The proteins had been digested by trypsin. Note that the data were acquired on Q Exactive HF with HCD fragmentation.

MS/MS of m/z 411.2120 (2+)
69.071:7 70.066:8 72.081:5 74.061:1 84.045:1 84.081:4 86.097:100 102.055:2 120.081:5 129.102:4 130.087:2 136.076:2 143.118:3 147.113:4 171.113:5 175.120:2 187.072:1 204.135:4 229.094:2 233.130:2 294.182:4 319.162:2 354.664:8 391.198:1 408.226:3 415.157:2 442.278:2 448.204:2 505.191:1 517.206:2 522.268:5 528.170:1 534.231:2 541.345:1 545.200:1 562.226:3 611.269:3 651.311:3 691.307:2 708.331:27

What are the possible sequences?
1) IGENNFK: 0.99

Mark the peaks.
84.045  E-H2O immonium
84.081  K-NH3 immonium
86.097  L/I immonium
102.055  E immonium
120.081  F immonium
129.102  y1-H2O
130.087  y1-NH3
143.118  a2
147.113  y1
171.113  b2
187.072  GE internal
229.094  NN internal
294.182  y2
391.198  y3-NH3
408.226  y3
415.157  GENN internal
522.268  y4
651.311  y5
691.307  y6-NH3
708.331  y6

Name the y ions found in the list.
y1, y2, y3, y4, y5 and y6.

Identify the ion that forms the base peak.
The ion at m/z 86.097 is L/I immonium, corresponding to the immonium ion of leucine or isoleucine.